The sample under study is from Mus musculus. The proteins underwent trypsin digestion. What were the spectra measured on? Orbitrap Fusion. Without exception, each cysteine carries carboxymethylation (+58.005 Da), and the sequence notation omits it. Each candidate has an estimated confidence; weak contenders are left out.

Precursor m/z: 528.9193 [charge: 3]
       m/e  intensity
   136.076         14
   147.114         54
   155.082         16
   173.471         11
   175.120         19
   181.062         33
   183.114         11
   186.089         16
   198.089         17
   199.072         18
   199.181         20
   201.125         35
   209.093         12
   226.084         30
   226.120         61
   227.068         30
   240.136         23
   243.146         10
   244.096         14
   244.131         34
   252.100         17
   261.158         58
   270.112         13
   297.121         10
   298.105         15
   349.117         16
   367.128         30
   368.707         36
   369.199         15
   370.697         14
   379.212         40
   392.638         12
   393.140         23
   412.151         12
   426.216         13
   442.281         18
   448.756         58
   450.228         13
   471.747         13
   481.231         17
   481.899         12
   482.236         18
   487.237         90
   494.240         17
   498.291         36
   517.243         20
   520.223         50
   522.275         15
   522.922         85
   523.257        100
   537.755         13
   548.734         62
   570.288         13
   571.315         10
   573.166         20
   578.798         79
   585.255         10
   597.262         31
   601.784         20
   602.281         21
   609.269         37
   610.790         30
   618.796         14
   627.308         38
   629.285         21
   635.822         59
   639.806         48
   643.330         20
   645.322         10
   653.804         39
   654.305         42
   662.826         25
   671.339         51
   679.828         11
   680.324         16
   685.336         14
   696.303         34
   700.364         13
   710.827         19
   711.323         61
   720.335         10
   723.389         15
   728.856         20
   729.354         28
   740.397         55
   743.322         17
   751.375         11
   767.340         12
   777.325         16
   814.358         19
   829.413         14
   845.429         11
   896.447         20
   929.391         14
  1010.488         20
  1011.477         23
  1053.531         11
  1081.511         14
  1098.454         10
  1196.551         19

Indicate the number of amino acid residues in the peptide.
14 residues.

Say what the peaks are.
147.114	y1
261.158	y2
740.397	y7
370.697	y7^2
448.756	y8^2
498.291	y9^2
578.798	y10^2
635.822	y11^2
671.339	y12^2
728.856	y13^2
244.096	b2
243.146	y2-H2O
244.131	y2-NH3
570.288	y10-NH3^2
627.308	y11-NH3^2
662.826	y12-NH3^2
720.335	y13-NH3^2
226.084	b2-H2O
227.068	b2-NH3
297.121	b3-H2O
298.105	b3-NH3
412.151	b4-NH3
573.166	b5-NH3
520.223	b9-H2O^2
548.734	b10-H2O^2
597.262	b11-H2O^2
653.804	b12-H2O^2
654.305	b12-NH3^2
710.827	b13-H2O^2
711.323	b13-NH3^2
522.922	precursor-H2O^3
523.257	precursor-NH3^3
155.082	int(GP)
186.089	int(AN)
270.112	int(PDG)
426.216	int(RPDG)
729.354	y13^2+i

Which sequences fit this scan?
1) QDANCVRPDGPLNK - 99%